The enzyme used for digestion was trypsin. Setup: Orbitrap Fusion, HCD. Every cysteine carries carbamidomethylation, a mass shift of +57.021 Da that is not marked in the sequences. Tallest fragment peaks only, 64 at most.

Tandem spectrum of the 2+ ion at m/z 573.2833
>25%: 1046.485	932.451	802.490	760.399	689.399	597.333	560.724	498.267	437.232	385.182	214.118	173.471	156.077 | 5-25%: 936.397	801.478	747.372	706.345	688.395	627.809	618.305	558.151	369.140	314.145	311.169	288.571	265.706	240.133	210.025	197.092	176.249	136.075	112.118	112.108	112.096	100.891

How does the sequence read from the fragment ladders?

The 2+ precursor ion, m/z 573.2833, has neutral mass 1144.552 Da.

Series: y; read from: C-terminus; start: water plus a proton (19.018):
y1 156.077: +137.059 = H
y3 314.145: +158.068 = maybe A + S, or G + T; order not shown
y4 385.182: +71.037 = A
y5 498.267: +113.085 = L/I
y6 597.333: +99.066 = V
y7 760.399: +163.066 = Y
y9 932.451: +172.052 = maybe D + G; order not shown
y10 1046.485: +114.034 = N
Gap between the last y ion and the whole peptide (MH+): 99.07 = V

Putting the steps together: VN<172.052>YVLA<158.068>H. This is not a full sequence. L is written for L/I.

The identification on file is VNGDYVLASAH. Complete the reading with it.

172.052 = GD (calculated 172.048)
158.068 = SA (calculated 158.069)
Whole peptide: calculated 1144.551 Da, measured 1144.552.

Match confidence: 0.99
Annotation: y1 (156.077), y3 (314.145), y4 (385.182), y5 (498.267), y6 (597.333), y7 (760.399), y9 (932.451), y10 (1046.485), b2 (214.118), b2-NH3 (197.092), b4-NH3 (369.140), imm. Y (136.075)